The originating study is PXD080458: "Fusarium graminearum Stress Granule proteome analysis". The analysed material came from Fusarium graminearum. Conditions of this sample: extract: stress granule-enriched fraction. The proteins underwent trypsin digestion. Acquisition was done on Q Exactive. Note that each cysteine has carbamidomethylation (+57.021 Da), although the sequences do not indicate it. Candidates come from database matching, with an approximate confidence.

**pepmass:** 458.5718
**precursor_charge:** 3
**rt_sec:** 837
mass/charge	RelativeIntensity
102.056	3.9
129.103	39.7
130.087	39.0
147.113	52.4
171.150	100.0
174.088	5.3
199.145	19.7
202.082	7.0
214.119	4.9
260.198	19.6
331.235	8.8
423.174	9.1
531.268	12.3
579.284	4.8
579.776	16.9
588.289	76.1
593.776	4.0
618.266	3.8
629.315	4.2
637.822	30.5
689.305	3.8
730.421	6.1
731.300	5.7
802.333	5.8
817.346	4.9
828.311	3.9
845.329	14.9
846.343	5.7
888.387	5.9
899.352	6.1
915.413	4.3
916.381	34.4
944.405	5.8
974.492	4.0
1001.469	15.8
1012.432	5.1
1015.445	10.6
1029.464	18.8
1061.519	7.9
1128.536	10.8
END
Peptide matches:
  VVNSEDRNEALK (confidence 0.99)
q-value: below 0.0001; From protein: Methylglutaconyl-CoA hydratase (FUG_LOCUS356046, A0A4E9EBS7); Taxon: Gibberella zeae; Residues whose order the peaks leave open: E5-D6, R7-E9
Fragment matches: E immonium = 102.056, y1-H2O+ = 129.103, y1-NH3+ = 130.087, y1+ = 147.113, a2+ = 171.150, internal NS-CO = 174.088, b2+ = 199.145, internal NS = 202.082, internal VN = 214.119, y2+ = 260.198, y3+ = 331.235, y9++ = 531.268, y10-H2O++ = 579.284, y10-NH3++ = 579.776, y10++ = 588.289, y11-NH3++ = 629.315, y11++ = 637.822, y6+ = 730.421, y8+ = 974.492, y9+ = 1061.519